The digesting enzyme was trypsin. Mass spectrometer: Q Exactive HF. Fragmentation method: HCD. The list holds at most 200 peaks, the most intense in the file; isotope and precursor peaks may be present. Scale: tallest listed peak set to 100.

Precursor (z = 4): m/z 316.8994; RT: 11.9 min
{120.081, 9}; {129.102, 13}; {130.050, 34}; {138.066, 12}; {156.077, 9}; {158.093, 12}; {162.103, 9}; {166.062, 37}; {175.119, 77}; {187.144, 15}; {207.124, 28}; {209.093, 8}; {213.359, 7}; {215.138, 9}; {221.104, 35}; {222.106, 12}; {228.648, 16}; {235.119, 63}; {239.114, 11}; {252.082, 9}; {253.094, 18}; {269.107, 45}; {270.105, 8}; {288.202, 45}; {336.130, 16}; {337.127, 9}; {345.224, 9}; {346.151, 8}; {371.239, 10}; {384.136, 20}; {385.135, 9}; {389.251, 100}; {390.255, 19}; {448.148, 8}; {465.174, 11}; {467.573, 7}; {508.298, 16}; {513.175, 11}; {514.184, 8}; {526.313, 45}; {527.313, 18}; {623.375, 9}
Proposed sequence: MHDEEPHTIR (near certain, 99%)
Calculated monoisotopic mass: 1263.5666 Da | Precursor mass error: +1.5 ppm | Cleavages seen: 7 of 9 | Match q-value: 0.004 | Measured neutral mass: 1263.568 Da | Order not shown by the fragments: M1-H2, E5-P6
Fragment annotation:
158.093  y1-NH3
175.119  y1
187.144  internal TI-CO
207.124  internal PH-CO
215.138  internal TI
221.104  internal HT-H2O
222.106  internal HT-H2O M+1
235.119  internal PH
239.114  internal HT
253.094  internal HD
269.107  b2
288.202  y2
371.239  y3-H2O
384.136  b3
389.251  y3
390.255  y3 M+1
508.298  y4-H2O
513.175  b4
526.313  y4
527.313  y4 M+1